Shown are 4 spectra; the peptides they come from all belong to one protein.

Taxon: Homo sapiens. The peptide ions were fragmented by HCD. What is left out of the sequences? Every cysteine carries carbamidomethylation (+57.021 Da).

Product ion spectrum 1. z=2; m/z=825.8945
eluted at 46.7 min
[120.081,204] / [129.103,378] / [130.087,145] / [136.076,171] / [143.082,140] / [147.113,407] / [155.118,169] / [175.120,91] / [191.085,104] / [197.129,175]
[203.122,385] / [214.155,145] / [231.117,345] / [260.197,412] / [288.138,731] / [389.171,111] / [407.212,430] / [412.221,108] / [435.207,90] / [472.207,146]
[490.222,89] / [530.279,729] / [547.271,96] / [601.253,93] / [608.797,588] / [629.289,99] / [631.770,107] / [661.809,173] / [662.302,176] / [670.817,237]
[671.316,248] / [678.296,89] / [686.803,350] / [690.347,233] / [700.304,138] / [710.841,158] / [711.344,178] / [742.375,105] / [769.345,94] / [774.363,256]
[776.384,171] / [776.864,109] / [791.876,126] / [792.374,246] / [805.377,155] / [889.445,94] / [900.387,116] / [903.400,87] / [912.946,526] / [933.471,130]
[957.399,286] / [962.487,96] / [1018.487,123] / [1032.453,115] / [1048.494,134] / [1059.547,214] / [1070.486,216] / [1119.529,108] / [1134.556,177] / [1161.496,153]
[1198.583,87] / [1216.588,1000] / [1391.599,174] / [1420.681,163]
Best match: VMGFPADKDWEDIK
Est. probability: 99%
What each peak is: 147.113: y1+, 260.197: y2+, 690.347: y5+, 805.377: y6+, 933.471: y7+, 1048.494: y8+, 1119.529: y9+, 1216.588: y10+, 608.797: y10++, 1420.681: y12+, 710.841: y12++, 231.117: b2+, 288.138: b3+, 435.207: b4+, 1391.599: b12+, 129.103: y1-H2O+, 130.087: y1-NH3+, 1198.583: y10-H2O+, 203.122: a2+, 407.212: a4+, 412.221: int. PADK, 120.081: imm. F, 711.344: y12++ iso1

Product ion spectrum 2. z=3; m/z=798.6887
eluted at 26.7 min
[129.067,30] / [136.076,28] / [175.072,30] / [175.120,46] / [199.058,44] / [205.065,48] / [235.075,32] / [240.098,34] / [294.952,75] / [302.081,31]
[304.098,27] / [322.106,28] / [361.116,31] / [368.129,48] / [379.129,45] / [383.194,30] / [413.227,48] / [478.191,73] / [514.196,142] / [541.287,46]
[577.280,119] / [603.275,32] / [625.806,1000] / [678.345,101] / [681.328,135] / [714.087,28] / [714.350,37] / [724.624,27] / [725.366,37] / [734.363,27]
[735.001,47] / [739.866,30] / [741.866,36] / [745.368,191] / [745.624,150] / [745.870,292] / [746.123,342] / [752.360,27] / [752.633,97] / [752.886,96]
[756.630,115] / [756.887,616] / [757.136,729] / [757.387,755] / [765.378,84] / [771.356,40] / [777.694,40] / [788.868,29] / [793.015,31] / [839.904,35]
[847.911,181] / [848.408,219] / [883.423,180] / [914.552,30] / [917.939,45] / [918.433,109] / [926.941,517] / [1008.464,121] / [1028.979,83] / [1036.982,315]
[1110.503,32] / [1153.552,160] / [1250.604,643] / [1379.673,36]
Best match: SSM[Oxidation]GYSATSQQPPQYSHQTHR
Est. probability: 99%
What each peak is: 175.120: y1+, 413.227: y3+, 541.287: y4+, 678.345: y5+, 765.378: y6+, 383.194: y6++, 1153.552: y9+, 577.280: y9++, 1250.604: y10+, 625.806: y10++, 847.911: y14++, 883.423: y15++, 926.941: y16++, 1008.464: y17++, 1036.982: y18++, 1110.503: y19++, 175.072: b2+, 322.106: b3+, 379.129: b4+, 681.328: y11-NH3++, 788.868: y13-NH3++, 917.939: y16-H2O++, 918.433: y16-NH3++, 304.098: b3-H2O+, 361.116: b4-H2O+, 478.191: b5-CH4SO+, 793.015: p-NH3+++, 205.065: int. M[Oxidation]G, 235.075: int. SM[Oxidation], 368.129: int. M[Oxidation]GY, 136.076: imm. Y, 848.408: y14++ iso1

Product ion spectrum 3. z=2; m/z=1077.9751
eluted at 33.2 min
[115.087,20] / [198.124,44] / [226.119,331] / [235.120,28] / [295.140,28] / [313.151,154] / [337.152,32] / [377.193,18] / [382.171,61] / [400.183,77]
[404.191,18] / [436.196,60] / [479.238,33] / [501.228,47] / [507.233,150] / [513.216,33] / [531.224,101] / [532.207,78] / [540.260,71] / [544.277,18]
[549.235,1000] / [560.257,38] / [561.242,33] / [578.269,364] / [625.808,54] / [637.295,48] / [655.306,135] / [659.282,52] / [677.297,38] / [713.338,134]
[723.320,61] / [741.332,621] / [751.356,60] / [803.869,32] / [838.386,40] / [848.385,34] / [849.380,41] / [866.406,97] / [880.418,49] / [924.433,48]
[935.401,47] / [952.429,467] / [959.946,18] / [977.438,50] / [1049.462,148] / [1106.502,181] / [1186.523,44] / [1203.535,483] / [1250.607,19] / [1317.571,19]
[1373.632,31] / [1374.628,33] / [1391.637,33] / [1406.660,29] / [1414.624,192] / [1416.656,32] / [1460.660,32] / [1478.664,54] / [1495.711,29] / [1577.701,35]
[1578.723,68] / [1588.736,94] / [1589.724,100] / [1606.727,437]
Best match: SNPHAAYPNPGPSTSQPQSSM
Est. probability: 99%
What each peak is: 549.235: y5+, 677.297: y6+, 1317.571: y13+, 1414.624: y14+, 1577.701: y15+, 977.438: y19++, 436.196: b4+, 507.233: b5+, 578.269: b6+, 741.332: b7+, 838.386: b8+, 952.429: b9+, 1106.502: b11+, 1391.637: b14+, 1478.664: b15+, 1606.727: b16+, 803.869: b16++, 959.946: b19++, 531.224: y5-H2O+, 532.207: y5-NH3+, 659.282: y6-H2O+, 560.257: b6-H2O+, 561.242: b6-NH3+, 723.320: b7-H2O+, 935.401: b9-NH3+, 1186.523: b12-NH3+, 637.295: b13-NH3++, 1373.632: b14-H2O+, 1374.628: b14-NH3+, 1460.660: b15-H2O+, 1588.736: b16-H2O+, 1589.724: b16-NH3+, 479.238: a5+, 713.338: a7+, 924.433: a9+, 1578.723: a16+, 198.124: int. QP-CO, 226.119: int. QP, 235.120: int. PH, 295.140: int. SQP-H2O, 313.151: int. SQP, 377.193: int. PHAA, 400.183: int. PQSS, 501.228: int. PSTSQ, 540.260: int. PHAAY

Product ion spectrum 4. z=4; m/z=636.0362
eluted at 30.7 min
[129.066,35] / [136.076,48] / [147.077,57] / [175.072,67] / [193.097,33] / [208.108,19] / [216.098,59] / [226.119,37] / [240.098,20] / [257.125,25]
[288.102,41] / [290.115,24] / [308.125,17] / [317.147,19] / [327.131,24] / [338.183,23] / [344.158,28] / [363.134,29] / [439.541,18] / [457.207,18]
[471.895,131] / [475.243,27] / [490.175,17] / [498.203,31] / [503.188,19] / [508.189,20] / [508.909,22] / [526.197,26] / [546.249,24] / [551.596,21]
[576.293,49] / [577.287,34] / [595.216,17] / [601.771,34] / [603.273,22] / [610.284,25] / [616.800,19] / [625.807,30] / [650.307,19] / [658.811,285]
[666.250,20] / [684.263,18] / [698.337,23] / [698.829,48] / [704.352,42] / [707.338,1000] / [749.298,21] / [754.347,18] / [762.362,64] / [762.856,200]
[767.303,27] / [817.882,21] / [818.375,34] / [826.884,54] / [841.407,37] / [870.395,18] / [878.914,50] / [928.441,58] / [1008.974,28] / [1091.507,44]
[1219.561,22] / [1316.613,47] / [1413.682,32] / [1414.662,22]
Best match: SSMGYSATSQQPPQYSHQTHRY
Est. probability: 99%
What each peak is: 338.183: y2+, 475.243: y3+, 576.293: y4+, 704.352: y5+, 841.407: y6+, 928.441: y7+, 1091.507: y8+, 546.249: y8++, 1219.561: y9+, 610.284: y9++, 1316.613: y10+, 658.811: y10++, 439.541: y10+++, 707.338: y11++, 471.895: y11+++, 878.914: y14++, 175.072: b2+, 363.134: b4+, 526.197: b5+, 684.263: b7+, 601.771: y9-NH3++, 698.337: y11-H2O++, 698.829: y11-NH3++, 762.362: y12-H2O++, 762.856: y12-NH3++, 826.884: y13-NH3++, 870.395: y14-NH3++, 288.102: b3-H2O+, 508.189: b5-H2O+, 595.216: b6-H2O+, 666.250: b7-H2O+, 767.303: b8-H2O+, 147.077: a2+, 498.203: a5+, 216.098: int. SQ, 226.119: int. QP, 257.125: int. QQ, 290.115: int. GYS-H2O, 308.125: int. GYS, 317.147: int. TSQ, 344.158: int. SQQ, 136.076: imm. Y

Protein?
Cyclin-dependent kinase 8 (CDK8, P49336).

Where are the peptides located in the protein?
VMGFPADKDWEDIK (258-271), SNPHAAYPNPGPSTSQPQSSM (425-445), SSMGYSATSQQPPQYSHQTHR (443-463), SSMGYSATSQQPPQYSHQTHRY (443-464).

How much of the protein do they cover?
A total of 54 of 464 residues (12%).